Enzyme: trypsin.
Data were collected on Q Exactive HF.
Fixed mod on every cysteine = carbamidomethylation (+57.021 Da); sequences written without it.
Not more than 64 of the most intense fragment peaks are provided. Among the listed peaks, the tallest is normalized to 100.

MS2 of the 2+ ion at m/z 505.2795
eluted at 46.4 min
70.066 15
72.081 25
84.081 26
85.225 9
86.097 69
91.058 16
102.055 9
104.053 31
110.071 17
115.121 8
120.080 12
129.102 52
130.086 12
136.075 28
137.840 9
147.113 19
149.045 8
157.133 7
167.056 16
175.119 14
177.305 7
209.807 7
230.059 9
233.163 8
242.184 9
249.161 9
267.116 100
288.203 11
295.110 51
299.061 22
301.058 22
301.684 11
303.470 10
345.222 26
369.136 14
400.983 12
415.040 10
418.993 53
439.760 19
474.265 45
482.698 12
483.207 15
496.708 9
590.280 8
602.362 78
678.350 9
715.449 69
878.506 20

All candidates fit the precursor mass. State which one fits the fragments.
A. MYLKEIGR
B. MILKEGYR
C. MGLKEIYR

Best fit: A
Looking at matched b and y ions, we get 9 for A, 3 for B and 3 for C.

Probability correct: 0.99
Fragment ions: 175.119 y1 | 345.222 y3 | 474.265 y4 | 602.362 y5 | 301.684 y5++ | 715.449 y6 | 878.506 y7 | 439.760 y7++ | 295.110 b2 | 267.116 a2 | 242.184 internal LK | 84.081 imm(K-NH3) | 86.097 imm(L/I) | 102.055 imm(E) | 104.053 imm(M) | 136.075 imm(Y)